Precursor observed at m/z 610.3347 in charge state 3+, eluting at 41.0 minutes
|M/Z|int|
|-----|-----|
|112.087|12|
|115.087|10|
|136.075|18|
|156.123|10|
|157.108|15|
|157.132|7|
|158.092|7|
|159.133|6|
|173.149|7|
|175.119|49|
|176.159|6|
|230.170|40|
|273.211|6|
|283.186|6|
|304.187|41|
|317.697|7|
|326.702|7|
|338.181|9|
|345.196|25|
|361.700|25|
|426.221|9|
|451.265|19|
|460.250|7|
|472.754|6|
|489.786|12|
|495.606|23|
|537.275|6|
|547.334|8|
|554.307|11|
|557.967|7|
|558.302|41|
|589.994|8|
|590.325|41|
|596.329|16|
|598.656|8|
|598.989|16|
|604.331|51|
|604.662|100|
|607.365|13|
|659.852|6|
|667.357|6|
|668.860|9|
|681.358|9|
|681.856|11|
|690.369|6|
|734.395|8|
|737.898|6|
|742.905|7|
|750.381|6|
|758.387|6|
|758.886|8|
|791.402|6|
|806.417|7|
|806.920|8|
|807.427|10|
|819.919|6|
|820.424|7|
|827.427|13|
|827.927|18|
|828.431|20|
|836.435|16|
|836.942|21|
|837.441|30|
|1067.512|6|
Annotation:
y1+	175.119
y2+	338.181
y3+	451.265
y4+	607.365
y4++	304.187
y5++	361.700
y6++	426.221
y9++	742.905
y9+++	495.606
b1+	345.196
b4++	489.786
b5++	554.307
y1-H2O+	157.108
y1-NH3+	158.092
y9-NH3++	734.395
b7-NH3++	681.358
b8-NH3++	737.898
parent-H2O+++	604.331
parent-NH3+++	604.662
imm R-NH3	112.087
imm Y	136.075
tag ion	230.170
b7-NH3++ isotope	681.856
Proposed peptides:
* [+229.1629]-DK[+229.1629]FEEDRIYR: confident, 99%
Modifications: a TMT 6/10/11-plex tag on the N-terminus and a TMT 6/10/11-plex tag on K2
Precursor error: -3.4 ppm
Explained intensity: 53%
Bond coverage: 7 of 9
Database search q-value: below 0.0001
From protein: Acetyl-CoA carboxylase 1 (Acaca, Q5SWU9)
Location: 1361-1370
Protein's organism: Mus musculus
Measured neutral mass: 1827.982 Da

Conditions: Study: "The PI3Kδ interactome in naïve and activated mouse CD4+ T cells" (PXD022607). The origin of the sample is Mus musculus. Sample details: material: CD4+ T cell blasts; extract: streptavidin affinity purification; mixed: p110δ-AviTag vs control pull-down, unstimulated vs TCR-stimulated. The proteins had been digested by trypsin. The measurements used Q Exactive Plus as the mass spectrometer and HCD for fragmentation.